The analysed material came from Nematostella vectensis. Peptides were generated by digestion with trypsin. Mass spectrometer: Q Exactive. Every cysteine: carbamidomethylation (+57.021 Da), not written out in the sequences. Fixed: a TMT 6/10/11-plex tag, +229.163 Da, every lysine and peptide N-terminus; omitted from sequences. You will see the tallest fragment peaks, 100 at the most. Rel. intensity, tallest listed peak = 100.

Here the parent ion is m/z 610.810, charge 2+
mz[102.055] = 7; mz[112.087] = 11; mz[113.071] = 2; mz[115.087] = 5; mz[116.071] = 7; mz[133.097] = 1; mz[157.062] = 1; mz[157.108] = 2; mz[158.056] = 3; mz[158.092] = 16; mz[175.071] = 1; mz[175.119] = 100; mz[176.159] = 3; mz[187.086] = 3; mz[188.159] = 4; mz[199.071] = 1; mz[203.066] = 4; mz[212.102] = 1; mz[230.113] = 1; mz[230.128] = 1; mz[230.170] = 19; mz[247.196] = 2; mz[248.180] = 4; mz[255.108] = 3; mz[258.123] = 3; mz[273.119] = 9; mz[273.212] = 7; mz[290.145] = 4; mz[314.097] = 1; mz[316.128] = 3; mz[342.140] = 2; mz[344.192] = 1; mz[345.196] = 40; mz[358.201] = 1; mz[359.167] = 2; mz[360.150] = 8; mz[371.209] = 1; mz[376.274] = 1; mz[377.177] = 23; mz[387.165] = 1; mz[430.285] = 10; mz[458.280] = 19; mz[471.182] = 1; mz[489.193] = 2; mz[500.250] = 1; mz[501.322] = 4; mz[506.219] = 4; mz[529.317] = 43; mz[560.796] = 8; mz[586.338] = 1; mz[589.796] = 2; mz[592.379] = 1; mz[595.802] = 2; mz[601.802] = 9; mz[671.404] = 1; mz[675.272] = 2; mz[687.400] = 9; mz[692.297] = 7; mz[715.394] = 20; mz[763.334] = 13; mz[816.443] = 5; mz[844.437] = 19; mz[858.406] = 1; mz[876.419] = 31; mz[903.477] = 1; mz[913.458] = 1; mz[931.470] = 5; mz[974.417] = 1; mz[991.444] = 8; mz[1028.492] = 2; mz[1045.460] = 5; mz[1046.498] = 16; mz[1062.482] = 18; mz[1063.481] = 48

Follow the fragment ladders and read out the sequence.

The precursor appears at m/z 610.810 with charge 2+; its neutral mass is 1219.605 Da.

y ions, from the C-terminus, starting at water plus a proton (19.018):
y1 175.119: +156.101 = R
y2 290.145: +115.026 = D
y3 377.177: +87.032 = S
y4 506.219: +129.042 = E
y5 692.297: +186.078 = W
y6 763.334: +71.037 = A
y7 876.419: +113.085 = L/I
Between the last y ion and the whole peptide (MH+): 344.19 = D with the terminal +229.16

The b-ion series, read from the N-terminus, with a start of 1.007 (one proton):
b1 345.196: +344.189 = D with the terminal +229.16
b2 458.280: +113.084 = L/I
b3 529.317: +71.037 = A
b4 715.394: +186.077 = W
b5 844.437: +129.043 = E
b6 931.470: +87.033 = S
b7 1046.498: +115.028 = D
MH+ - H2O - last b ion: 156.10 = R

We match the spectrum to DIAWESDR, calculated mass 1219.604 Da. Note that the steps do not separate L from I.

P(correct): 99%
Fragment matches: y1 = 175.119, y2 = 290.145, y3 = 377.177, y4 = 506.219, y5 = 692.297, y6 = 763.334, y7 = 876.419, b1 = 345.196, b2 = 458.280, b3 = 529.317, b4 = 715.394, b5 = 844.437, b6 = 931.470, b7 = 1046.498, y1-18 = 157.108, y1-17 = 158.092, y2-17 = 273.119, y3-18 = 359.167, y3-17 = 360.150, y4-17 = 489.193, y5-17 = 675.272, y7-18 = 858.406, b6-18 = 913.458, b7-18 = 1028.492, a2 = 430.285, a3 = 501.322, a4 = 687.400, a5 = 816.443, a6 = 903.477, parent-18^2+ = 601.802, int(SD-28) = 175.071, int(SD) = 203.066, int(AW-28) = 230.128, int(AW) = 258.123, int(WE) = 316.128, int(IAW) = 371.209, int(AWE) = 387.165, int(IAWE) = 500.250, imm. E = 102.055, imm. R-17 = 112.087, cleaved tag = 230.170